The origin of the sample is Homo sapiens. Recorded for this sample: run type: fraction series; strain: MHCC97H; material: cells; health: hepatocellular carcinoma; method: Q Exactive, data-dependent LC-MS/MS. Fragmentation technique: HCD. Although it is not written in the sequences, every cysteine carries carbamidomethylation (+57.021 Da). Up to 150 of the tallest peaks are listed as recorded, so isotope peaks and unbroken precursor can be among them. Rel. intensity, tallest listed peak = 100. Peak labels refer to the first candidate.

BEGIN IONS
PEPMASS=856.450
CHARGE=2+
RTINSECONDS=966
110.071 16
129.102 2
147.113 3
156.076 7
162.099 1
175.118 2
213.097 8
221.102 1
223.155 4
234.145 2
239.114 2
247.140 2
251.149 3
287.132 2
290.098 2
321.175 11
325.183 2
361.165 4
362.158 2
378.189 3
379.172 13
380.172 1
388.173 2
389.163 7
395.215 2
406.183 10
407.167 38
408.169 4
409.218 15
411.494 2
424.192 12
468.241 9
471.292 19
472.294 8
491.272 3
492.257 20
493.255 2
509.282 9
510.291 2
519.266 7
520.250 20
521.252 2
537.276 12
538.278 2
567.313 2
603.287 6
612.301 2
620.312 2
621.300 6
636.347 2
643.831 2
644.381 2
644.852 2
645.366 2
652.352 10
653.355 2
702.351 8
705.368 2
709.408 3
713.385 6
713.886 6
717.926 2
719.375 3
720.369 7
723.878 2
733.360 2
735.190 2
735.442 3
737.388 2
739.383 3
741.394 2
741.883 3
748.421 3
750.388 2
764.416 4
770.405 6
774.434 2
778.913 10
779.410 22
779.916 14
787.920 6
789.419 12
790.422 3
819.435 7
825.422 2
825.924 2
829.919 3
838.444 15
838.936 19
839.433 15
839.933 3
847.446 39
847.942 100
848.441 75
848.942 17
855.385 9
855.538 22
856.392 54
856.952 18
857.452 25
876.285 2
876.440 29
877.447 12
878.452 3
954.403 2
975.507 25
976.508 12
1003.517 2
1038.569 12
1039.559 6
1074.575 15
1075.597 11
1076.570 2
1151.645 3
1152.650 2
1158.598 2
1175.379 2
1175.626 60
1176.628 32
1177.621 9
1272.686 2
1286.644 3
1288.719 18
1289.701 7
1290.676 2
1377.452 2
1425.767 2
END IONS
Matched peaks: 110.07 [immonium H], 156.08 [y1], 213.10 [y2], 221.10 [TH-H2O internal], 223.16 [HI-CO internal], 239.11 [TH internal], 251.15 [HI internal], 287.13 [b3], 406.18 [b4-H2O], 407.17 [b4-NH3], 408.17 [b4-NH3 isotope], 409.22 [y4], 424.19 [b4], 509.28 [a5], 519.27 [b5-H2O], 520.25 [b5-NH3], 521.25 [b5-NH3 isotope], 537.28 [b5], 538.28 [b5 isotope], 620.31 [b6-H2O], 621.30 [b6-NH3], 636.35 [y12-NH3^2], 643.83 [b12-NH3^2], 644.85 [y12^2], 652.35 [y6], 653.36 [y6 isotope], 713.39 [y13^2], 713.89 [y13^2 isotope], 719.38 [b7-H2O], 720.37 [b7-NH3], 737.39 [b7], 741.39 [b14-H2O^2], 741.88 [b14-NH3^2], 770.41 [b15-NH3^2], 778.91 [b15^2], 819.44 [b8-NH3], 847.45 [precursor-H2O^2], 847.94 [precursor-NH3^2], 848.44 [precursor-NH3^2 isotope], 848.94 [precursor-NH3^2 2nd isotope], 876.44 [y8], 877.45 [y8 isotope], 878.45 [y8 2nd isotope], 975.51 [y9], 976.51 [y9 isotope], 1074.58 [y10], 1158.60 [y11-NH3], 1175.63 [y11], 1176.63 [y11 isotope], 1286.64 [b12-NH3], 1288.72 [y12], 1425.77 [y13]
Proposed peptides:
  QGTHITVVSHSRPVGH, probability 0.99
PTMs: none
Elemental formula: C73H118N26O22
Calculated monoisotopic mass: 1710.8914 Da
Matched intensity: 59%
Protein match: Pyruvate dehydrogenase E1 component subunit beta, mitochondrial (PDHB, P11177)
Residues: 233-248
Precursor neutral mass: 1710.885 Da